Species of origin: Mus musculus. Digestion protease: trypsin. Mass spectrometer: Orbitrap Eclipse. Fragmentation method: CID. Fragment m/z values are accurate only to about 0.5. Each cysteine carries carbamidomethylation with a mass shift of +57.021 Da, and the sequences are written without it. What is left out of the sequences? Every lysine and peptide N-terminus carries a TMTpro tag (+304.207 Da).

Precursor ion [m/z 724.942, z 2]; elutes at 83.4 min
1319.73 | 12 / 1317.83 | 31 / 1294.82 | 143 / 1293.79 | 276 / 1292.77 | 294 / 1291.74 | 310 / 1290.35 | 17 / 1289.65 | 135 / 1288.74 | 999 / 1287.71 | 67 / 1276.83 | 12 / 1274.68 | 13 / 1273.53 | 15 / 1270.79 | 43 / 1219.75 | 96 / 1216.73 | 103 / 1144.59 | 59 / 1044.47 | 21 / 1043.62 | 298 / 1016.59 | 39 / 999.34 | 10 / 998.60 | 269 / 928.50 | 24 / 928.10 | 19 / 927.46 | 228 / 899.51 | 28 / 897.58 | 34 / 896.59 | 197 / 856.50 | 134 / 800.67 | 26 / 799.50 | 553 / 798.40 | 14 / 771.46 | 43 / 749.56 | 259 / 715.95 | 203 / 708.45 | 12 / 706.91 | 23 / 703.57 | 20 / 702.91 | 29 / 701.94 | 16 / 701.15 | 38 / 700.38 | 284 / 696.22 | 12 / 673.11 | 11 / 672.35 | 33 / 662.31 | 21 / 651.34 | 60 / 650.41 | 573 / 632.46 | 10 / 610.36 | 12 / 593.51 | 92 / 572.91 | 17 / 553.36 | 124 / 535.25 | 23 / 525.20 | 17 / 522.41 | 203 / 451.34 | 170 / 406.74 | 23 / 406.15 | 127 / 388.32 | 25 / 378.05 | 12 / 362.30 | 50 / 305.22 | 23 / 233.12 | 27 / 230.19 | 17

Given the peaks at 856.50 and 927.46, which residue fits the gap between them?
The gap amounts to 70.96; the matching residue is alanine (A) at residue mass 71.04.

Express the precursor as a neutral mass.
Applying (m/z − 1.00728) × 2 yields 1447.869 Da.

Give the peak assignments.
[(406.15, "b1+"), (451.34, "y1+"), (522.41, "y2+"), (535.25, "b2-H2O+"), (553.36, "b2+"), (593.51, "y3+"), (650.41, "y4+"), (651.34, "y4+ isotope"), (672.35, "a3+"), (700.38, "b3+"), (715.95, "parent-H2O++"), (749.56, "y5+"), (771.46, "a4+"), (799.50, "b4+"), (800.67, "b4+ isotope"), (856.50, "b5+"), (896.59, "y6+"), (897.58, "y6+ isotope"), (899.51, "a6+"), (927.46, "b6+"), (998.60, "b7+"), (1043.62, "y7+"), (1044.47, "y7+ isotope")]

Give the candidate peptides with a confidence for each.
TFFVGAAK (confidence 99%)

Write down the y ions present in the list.
y1, y2, y3, y4, y5, y6 and y7.

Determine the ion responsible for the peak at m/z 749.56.
m/z 749.56 represents y5+, namely the last 5 residues (VGAAK), charge 1+.

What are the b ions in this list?
b1, b2, b3, b4, b5, b6 and b7.